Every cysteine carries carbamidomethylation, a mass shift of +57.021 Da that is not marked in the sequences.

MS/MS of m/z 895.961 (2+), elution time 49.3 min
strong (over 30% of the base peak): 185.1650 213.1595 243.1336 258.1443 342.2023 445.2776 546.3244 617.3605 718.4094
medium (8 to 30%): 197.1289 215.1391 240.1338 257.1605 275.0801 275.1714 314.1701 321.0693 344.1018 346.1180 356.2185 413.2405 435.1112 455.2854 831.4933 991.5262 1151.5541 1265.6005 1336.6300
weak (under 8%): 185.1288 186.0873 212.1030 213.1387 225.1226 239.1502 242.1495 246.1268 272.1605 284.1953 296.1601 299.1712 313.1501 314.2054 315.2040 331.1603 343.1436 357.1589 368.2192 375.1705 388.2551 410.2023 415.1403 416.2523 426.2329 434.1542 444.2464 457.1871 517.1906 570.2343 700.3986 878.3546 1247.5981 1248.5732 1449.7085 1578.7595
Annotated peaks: y(2) +QK at 275.1714 | y(3) +I at 388.2551 | y(4) +G at 445.2776 | y(5) +T at 546.3244 | y(6) +A at 617.3605 | y(7) +T at 718.4094 | y(8) +I at 831.4933 | y(8)^2 at 416.2523 | y(9) +C at 991.5262 | y(10) +C at 1151.5541 | y(11) +N at 1265.6005 | y(12) +A at 1336.6300 | y(13) +L at 1449.7085 | y(14) +E at 1578.7595 | b(2) +VI at 213.1595 | b(3) +E at 342.2023 | b(4) +L at 455.2854 | y(2)-H2O at 257.1605 | y(2)-NH3 at 258.1443 | y(7)-H2O at 700.3986 | y(11)-H2O at 1247.5981 | y(11)-NH3 at 1248.5732 | a(2) at 185.1650 | a(3) at 314.2054 | int. LA at 185.1288 | int. AN at 186.0873 | int. IT-H2O at 197.1289 | int. IT at 215.1391 | int. IE-H2O at 225.1226 | int. IQ at 242.1495 | int. IE at 243.1336 | int. TGI at 272.1605 | int. NC at 275.0801 | int. ELA-H2O at 296.1601 | int. LAN at 299.1712 | int. ELA at 314.1701 | int. CC at 321.0693 | int. TATG at 331.1603 | int. ANC at 346.1180 | int. IEL at 356.2185 | int. CIT-H2O at 357.1589 | int. CIT at 375.1705 | int. CCI at 434.1542 | int. NCC at 435.1112
Sequences that fit:
1. VIELANCCITATGIQK (near certain)
Modified residues: only the fixed ones
Intensity explained: 89%
Taxon: Leishmania mexicana
Neutral mass: 1789.907 Da

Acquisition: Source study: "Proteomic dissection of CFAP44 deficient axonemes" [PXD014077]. Sampled organism(s): Leishmania mexicana MHOM/GT/2001/U1103. enzyme=trypsin. The instrument was Q Exactive, and the fragmentation method was HCD.